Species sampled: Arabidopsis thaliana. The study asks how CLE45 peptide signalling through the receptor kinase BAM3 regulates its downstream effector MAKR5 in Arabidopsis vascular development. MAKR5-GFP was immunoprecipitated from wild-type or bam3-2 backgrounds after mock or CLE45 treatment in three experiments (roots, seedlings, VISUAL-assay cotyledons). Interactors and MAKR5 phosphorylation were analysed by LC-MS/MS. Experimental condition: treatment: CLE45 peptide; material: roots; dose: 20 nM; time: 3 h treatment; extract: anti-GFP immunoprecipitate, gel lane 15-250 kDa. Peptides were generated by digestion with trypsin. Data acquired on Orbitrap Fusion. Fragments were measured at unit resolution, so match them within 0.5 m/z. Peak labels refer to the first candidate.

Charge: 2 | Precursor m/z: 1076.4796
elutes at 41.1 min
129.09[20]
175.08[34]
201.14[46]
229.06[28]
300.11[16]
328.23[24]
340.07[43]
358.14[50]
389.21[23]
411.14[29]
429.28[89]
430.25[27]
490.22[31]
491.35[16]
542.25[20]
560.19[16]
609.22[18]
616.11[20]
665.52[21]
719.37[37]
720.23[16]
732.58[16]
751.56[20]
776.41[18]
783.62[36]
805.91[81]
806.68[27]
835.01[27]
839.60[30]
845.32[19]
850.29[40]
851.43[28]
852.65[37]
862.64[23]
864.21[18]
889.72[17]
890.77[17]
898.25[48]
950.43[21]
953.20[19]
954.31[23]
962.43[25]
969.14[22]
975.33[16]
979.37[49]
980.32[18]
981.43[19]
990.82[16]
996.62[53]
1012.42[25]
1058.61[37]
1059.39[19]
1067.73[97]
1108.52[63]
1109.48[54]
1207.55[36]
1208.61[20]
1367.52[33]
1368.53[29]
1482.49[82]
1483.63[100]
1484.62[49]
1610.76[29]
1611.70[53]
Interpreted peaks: 175.08 -> y1, 389.21 -> y3, 490.22 -> y4, 719.37 -> y6, 850.29 -> y7, 979.37 -> y8, 1108.52 -> y9, 1207.55 -> y10, 1367.52 -> y11, 1482.49 -> y12, 1610.76 -> y13, 805.91 -> y13²⁺, 862.64 -> y14²⁺, 898.25 -> y15²⁺, 1012.42 -> y17²⁺, 229.06 -> b2, 358.14 -> b3, 429.28 -> b4, 542.25 -> b5, 340.07 -> b3-H2O, 411.14 -> b4-H2O, 201.14 -> a2, 962.43 -> y16²⁺ or y8-NH3, 1067.73 -> precursor-H2O²⁺, 430.25 -> b4+i, 720.23 -> y6+i, 980.32 -> y8+i, 1109.48 -> y9+i, 1208.61 -> y10+i, 1368.53 -> y11+i
Interpretation: EVEAIKDC[Carbamidomethyl]VEEMNDTVDR (prob. 0.99)
Calculated monoisotopic mass: 2150.9460 Da
Intensity explained: 57%
Bond coverage: 15 of 17
Neutral mass: 2150.945 Da
Order taken from the database: N13-D14, V16-D17